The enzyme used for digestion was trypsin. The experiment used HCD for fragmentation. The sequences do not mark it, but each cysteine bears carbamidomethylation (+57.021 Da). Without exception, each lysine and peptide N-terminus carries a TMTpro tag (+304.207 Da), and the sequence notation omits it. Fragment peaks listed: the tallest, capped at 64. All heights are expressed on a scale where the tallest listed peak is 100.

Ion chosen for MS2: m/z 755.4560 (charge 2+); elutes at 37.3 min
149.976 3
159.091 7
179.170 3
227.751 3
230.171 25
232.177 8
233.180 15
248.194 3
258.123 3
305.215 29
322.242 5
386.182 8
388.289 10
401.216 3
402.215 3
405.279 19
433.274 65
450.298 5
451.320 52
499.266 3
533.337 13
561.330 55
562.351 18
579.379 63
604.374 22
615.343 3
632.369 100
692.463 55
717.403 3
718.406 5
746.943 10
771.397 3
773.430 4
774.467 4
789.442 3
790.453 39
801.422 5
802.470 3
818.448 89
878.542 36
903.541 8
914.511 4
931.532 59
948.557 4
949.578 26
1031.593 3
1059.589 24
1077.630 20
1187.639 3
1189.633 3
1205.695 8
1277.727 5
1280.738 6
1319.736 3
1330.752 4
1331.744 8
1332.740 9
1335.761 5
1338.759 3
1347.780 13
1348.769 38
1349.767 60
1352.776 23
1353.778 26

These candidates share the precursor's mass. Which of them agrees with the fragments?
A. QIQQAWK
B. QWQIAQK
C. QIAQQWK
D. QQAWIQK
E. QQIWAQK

Selected: D, QQAWIQK.

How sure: 99%
Annotation:
159.091: imm W
258.123: int. AW
305.215: cleaved tag
386.182: int. QAW
405.279: a1
433.274: b1
451.320: y1
499.266: int. QAWI
533.337: a2
561.330: b2
562.351: y2-NH3
579.379: y2
604.374: a3
615.343: b3-NH3
632.369: b3
692.463: y3
746.943: p-NH3^2
790.453: a4
801.422: b4-NH3
818.448: b4
878.542: y4
903.541: a5
914.511: b5-NH3
931.532: b5
949.578: y5
1031.593: a6
1059.589: b6
1077.630: y6